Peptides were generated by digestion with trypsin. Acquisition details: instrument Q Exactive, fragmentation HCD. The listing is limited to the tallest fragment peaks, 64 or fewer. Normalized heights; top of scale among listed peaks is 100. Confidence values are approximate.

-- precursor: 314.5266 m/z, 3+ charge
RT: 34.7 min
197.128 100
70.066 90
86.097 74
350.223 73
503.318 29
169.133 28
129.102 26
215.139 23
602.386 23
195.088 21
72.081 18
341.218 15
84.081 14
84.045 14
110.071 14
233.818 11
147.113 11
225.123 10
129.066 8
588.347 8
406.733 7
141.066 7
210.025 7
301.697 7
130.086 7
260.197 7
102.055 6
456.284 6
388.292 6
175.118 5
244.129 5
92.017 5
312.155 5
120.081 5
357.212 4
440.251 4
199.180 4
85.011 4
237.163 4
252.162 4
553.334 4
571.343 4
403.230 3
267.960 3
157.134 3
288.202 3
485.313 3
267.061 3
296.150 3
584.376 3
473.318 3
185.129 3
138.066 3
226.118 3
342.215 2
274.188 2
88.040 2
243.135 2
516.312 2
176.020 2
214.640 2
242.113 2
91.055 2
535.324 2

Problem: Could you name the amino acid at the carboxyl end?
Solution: Lysine, symbol K.

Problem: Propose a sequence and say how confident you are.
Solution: {"ELPVDKLK": 0.99}

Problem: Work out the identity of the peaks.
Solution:
197.128	internal PV
70.066	imm. P
86.097	imm. L/I
350.223	y6++
503.318	y4
169.133	internal PV-CO
129.102	y1-H2O
215.139	a2
602.386	y5
72.081	imm. V
341.218	y6-H2O++
84.081	imm. K-NH3
84.045	imm. E-H2O
233.818	y6+++
147.113	y1
225.123	b2-H2O
301.697	y5++
130.086	y1-NH3
260.197	y2
102.055	a1
456.284	internal VDKL
388.292	y3
244.129	internal DK
312.155	internal PVD
357.212	internal DKL
440.251	internal PVDK
252.162	y4++
553.334	internal PVDKL
485.313	y4-H2O
584.376	y5-H2O
88.040	imm. D
243.135	b2